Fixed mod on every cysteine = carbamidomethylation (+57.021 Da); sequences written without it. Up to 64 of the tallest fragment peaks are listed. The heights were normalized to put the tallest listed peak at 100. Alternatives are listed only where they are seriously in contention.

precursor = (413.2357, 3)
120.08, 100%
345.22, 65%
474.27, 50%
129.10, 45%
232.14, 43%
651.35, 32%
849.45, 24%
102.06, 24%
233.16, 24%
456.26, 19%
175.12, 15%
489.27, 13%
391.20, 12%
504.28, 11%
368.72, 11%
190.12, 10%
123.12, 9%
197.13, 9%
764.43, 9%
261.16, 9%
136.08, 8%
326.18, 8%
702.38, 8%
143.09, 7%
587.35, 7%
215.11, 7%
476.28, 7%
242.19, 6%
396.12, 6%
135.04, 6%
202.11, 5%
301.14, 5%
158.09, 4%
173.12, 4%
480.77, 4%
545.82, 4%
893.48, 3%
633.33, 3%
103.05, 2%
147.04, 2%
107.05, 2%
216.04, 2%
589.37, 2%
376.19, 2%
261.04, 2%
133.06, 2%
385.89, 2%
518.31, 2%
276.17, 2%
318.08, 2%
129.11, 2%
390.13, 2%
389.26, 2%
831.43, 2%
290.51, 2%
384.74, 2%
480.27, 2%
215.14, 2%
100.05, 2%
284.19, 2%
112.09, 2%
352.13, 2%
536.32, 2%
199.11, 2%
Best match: FLKFDIEIGR (50%); FLKFDIELGR (50%)
Precursor neutral mass: 1236.685 Da
Peak labels, assuming the first: 120.08 [imm. F], 345.22 [y3+], 474.27 [y4+], 232.14 [y2+], 651.35 [b5+], 849.45 [y7+], 102.06 [imm. E], 233.16 [a2+], 456.26 [y4-H2O+], 175.12 [y1+], 489.27 [y8++], 391.20 [int KFD], 504.28 [int LKFD], 764.43 [b6+], 261.16 [b2+], 326.18 [b5++], 702.38 [y6+], 587.35 [y5+], 215.11 [y2-NH3+], 242.19 [int LK], 158.09 [y1-NH3+], 173.12 [y3++], 480.77 [y8-NH3++], 545.82 [y9++], 893.48 [b7+], 633.33 [b5-H2O+], 376.19 [int FDI], 518.31 [b4-H2O+], 276.17 [int KF], 129.11 [imm. R], 389.26 [b3+], 831.43 [y7-H2O+], 480.27 [y8-H2O++], 112.09 [imm. R-NH3], 536.32 [b4+]

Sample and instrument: This one is from Homo sapiens. The sample: strain: Jurkat; extract: K-GG peptide immunoprecipitation; method: SILAC triple labelling (light/medium/heavy), basic reversed-phase fractionation; fraction: basic reversed-phase fraction 7. The proteins underwent trypsin digestion. Peptide fragmentation: HCD.